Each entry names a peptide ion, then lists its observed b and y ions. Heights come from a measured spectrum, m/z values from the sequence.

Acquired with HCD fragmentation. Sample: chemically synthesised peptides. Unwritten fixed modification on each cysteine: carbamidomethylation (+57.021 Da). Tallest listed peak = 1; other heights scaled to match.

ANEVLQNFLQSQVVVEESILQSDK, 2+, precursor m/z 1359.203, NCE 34
m=147.113 h=0.31 y1
m=186.087 h=0.41 b2
m=315.130 h=1.00 b3
m=349.172 h=0.41 y3
m=414.198 h=0.50 b4
m=477.230 h=0.25 y4
m=527.282 h=0.24 b5
m=590.314 h=0.76 y5
m=703.398 h=0.14 y6
m=790.430 h=0.45 y7
m=919.473 h=0.19 y8
m=1048.516 h=0.61 y9
m=1147.584 h=0.58 y10
m=1246.652 h=0.36 y11
m=1345.721 h=0.18 y12
m=1560.812 h=0.37 y14
m=1801.954 h=0.14 y16

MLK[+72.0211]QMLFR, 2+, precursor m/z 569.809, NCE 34
m=175.119 h=0.36 y1
m=245.132 h=0.08 b2
m=322.187 h=0.17 y2
m=435.271 h=0.16 y3
m=445.248 h=0.18 b3
m=447.747 h=0.11 y6^2
m=504.289 h=0.04 y7^2
m=566.312 h=0.37 y4
m=573.307 h=0.03 b4
m=694.370 h=0.79 y5
m=704.347 h=0.01 b5
m=817.431 h=0.01 b6
m=894.487 h=1.00 y6
m=1007.571 h=0.24 y7

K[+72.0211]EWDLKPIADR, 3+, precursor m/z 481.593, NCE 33
m=175.119 h=0.29 y1
m=181.095 h=0.02 y3^2
m=286.164 h=0.27 y5^2
m=290.146 h=0.02 y2
m=330.166 h=0.24 b2
m=350.211 h=0.03 y6^2
m=361.183 h=0.16 y3
m=464.267 h=0.02 y8^2
m=474.267 h=0.17 y4
m=516.245 h=0.09 b3
m=557.306 h=0.06 y9^2
m=571.320 h=1.00 y5
m=621.828 h=0.03 y10^2
m=631.272 h=0.16 b4
m=699.415 h=0.06 y6
m=812.499 h=0.03 y7
m=927.526 h=0.03 y8

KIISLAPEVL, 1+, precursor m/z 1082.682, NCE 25
m=442.302 h=0.02 b4
m=457.266 h=0.11 y4
m=528.303 h=0.06 y5
m=555.386 h=0.14 b5
m=626.424 h=1.00 b6
m=641.387 h=0.02 y6
m=723.476 h=0.02 b7
m=728.419 h=0.03 y7
m=841.503 h=0.02 y8
m=852.519 h=0.08 b8
m=951.587 h=0.39 b9

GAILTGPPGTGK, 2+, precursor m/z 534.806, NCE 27
m=129.066 h=0.01 b2
m=204.134 h=0.03 y2
m=242.150 h=0.59 b3
m=305.182 h=0.01 y3
m=355.234 h=0.11 b4
m=357.693 h=0.02 y8^2
m=362.203 h=0.02 y4
m=414.235 h=0.05 y9^2
m=456.282 h=0.12 b5
m=459.256 h=0.05 y5
m=470.777 h=0.03 y10^2
m=513.303 h=0.04 b6
m=556.309 h=0.41 y6
m=613.330 h=0.73 y7
m=714.378 h=1.00 y8
m=827.462 h=0.43 y9
m=940.546 h=0.02 y10

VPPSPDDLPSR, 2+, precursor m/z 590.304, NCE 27
m=197.128 h=0.17 b2
m=359.204 h=0.01 y3
m=381.213 h=0.02 b4
m=400.201 h=0.03 y7^2
m=472.288 h=0.05 y4
m=492.243 h=0.07 y9^2
m=540.770 h=1.00 y10^2
m=587.315 h=0.02 y5
m=799.394 h=0.06 y7
m=886.427 h=0.02 y8
m=983.479 h=0.35 y9

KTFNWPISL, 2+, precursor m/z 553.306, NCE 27
m=132.102 h=0.27 y1
m=219.134 h=1.00 y2
m=230.150 h=0.01 b2
m=332.218 h=0.02 y3
m=339.174 h=0.03 b5^2
m=377.218 h=0.02 b3
m=387.700 h=0.17 b6^2
m=429.271 h=0.21 y4
m=487.758 h=0.05 b8^2
m=491.261 h=0.03 b4
m=615.350 h=0.06 y5
m=677.341 h=0.40 b5
m=774.393 h=0.05 b6
m=887.477 h=0.69 b7
m=974.509 h=0.15 b8

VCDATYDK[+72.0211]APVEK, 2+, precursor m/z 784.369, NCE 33
m=147.113 h=0.09 y1
m=276.155 h=0.15 y2
m=375.224 h=0.03 y3
m=472.277 h=1.00 y4
m=543.314 h=0.23 y5
m=561.787 h=0.02 y9^2
m=743.430 h=0.16 y6
m=858.457 h=0.24 y7
m=1021.520 h=0.31 y8
m=1122.568 h=0.29 y9
m=1193.605 h=0.15 y10
m=1308.632 h=0.29 y11

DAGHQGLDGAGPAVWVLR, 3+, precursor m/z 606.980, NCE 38
m=175.119 h=0.26 y1
m=187.071 h=0.04 b2
m=244.093 h=0.03 b3
m=288.203 h=0.13 y2
m=381.152 h=0.16 b4
m=387.271 h=0.26 y3
m=420.758 h=0.10 y7^2
m=426.186 h=0.05 b9^2
m=509.210 h=0.18 b5
m=566.232 h=0.17 b6
m=573.351 h=1.00 y4
m=672.419 h=0.64 y5
m=679.316 h=0.13 b7
m=743.456 h=0.54 y6
m=794.343 h=0.10 b8
m=840.509 h=0.50 y7
m=851.364 h=0.23 b9
m=897.531 h=0.32 y8
m=922.401 h=0.09 b10
m=968.568 h=0.02 y9
m=979.423 h=0.27 b11
m=1025.589 h=0.04 y10
m=1147.513 h=0.03 b13

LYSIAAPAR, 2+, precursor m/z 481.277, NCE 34
m=175.119 h=0.21 y1
m=277.155 h=0.17 b2
m=343.203 h=0.10 y7^2
m=343.209 h=0.10 y3
m=364.187 h=0.09 b3
m=414.246 h=0.19 y4
m=485.283 h=0.58 y5
m=548.308 h=0.01 b5
m=598.367 h=0.20 y6
m=685.399 h=1.00 y7
m=848.462 h=0.14 y8